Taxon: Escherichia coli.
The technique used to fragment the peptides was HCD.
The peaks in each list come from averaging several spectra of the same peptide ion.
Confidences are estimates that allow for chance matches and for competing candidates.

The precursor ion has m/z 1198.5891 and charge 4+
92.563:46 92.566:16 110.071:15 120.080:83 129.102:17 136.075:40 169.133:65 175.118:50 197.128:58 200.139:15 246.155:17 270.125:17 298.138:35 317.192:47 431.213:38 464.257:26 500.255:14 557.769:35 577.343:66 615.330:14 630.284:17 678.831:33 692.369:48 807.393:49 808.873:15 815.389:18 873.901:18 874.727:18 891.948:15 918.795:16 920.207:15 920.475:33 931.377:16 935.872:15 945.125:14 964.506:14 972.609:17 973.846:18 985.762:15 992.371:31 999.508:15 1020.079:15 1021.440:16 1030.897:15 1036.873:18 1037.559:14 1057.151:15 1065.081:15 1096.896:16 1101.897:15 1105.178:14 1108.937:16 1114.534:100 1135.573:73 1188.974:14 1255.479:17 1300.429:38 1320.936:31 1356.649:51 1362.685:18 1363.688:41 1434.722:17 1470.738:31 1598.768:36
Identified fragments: 120.080 = F immonium | 169.133 = int PV-CO | 175.118 = y(1) | 197.128 = int PV | 246.155 = y(2) | 298.138 = int PAE | 317.192 = y(3) | 464.257 = y(4) | 500.255 = b(9)^2 | 557.769 = b(10)^2 | 577.343 = y(5) | 630.284 = int PAEFNA | 678.831 = b(12)^2 | 692.369 = y(6) | 807.393 = y(7) | 815.389 = b(7) | 920.475 = y(8) | 999.508 = b(9) | 1114.534 = b(10) | 1135.573 = y(10) | 1356.649 = b(12) | 1363.688 = y(12) | 1434.722 = y(13) | 1598.768 = b(14)
Plausible peptides:
1. ETGRELELADIEIEPVLPAEFNAEGDVAAFMAN(deam)LSQLDN(deam)LFAAR, probability 65%
2. ETGRELELADIEIEPVLPAEFN(deam)AEGDVAAFMANLSQLDN(deam)LFAAR, probability 25%
The site of the modification is ambiguous.